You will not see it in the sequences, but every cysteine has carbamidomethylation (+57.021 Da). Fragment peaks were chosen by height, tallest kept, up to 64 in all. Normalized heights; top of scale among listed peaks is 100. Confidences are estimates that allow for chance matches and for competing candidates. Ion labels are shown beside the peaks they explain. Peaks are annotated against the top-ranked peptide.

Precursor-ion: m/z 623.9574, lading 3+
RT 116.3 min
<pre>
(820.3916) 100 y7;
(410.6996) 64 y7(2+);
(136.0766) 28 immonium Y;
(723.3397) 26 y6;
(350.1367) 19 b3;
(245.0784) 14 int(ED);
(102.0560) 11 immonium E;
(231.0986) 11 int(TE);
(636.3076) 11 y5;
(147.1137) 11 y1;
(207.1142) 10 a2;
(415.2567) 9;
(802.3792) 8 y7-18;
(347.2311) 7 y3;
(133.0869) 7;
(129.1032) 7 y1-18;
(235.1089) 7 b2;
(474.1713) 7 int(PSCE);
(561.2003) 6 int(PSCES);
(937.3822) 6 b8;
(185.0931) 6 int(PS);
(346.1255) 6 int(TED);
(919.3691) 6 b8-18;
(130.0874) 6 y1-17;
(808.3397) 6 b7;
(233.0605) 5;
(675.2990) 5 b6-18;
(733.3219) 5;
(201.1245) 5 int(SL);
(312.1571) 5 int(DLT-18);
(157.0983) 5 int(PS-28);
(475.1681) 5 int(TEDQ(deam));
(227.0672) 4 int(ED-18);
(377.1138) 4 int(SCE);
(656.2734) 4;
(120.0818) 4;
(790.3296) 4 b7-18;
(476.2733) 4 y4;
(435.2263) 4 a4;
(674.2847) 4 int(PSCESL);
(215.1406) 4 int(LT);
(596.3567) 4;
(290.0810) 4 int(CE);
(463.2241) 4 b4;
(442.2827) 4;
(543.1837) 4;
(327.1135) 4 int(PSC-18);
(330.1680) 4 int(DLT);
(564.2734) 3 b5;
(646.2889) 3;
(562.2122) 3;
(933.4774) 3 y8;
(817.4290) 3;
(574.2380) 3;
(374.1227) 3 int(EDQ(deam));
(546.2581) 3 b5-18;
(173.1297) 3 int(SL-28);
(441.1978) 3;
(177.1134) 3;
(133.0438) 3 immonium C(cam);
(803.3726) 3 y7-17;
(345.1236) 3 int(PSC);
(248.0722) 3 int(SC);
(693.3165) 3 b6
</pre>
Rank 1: YADLTEDQ(deam)LPSCESLK
Confidence: 0.99
Modified residues: deamidation on Q8
Chemical formula: C79H124N18O32S
Precursor error: +8.2 ppm
Matched intensity: 88%
Bonds covered: 13 of 15
From protein: Phosphoglycerate mutase 1 (PGAM1, P18669)
Species: Homo sapiens
Residues whose order the peaks leave open: Y1-A2, S14-L15

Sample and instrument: Biological source: Homo sapiens. Protein digestion was performed with trypsin. The spectra were recorded with HCD fragmentation.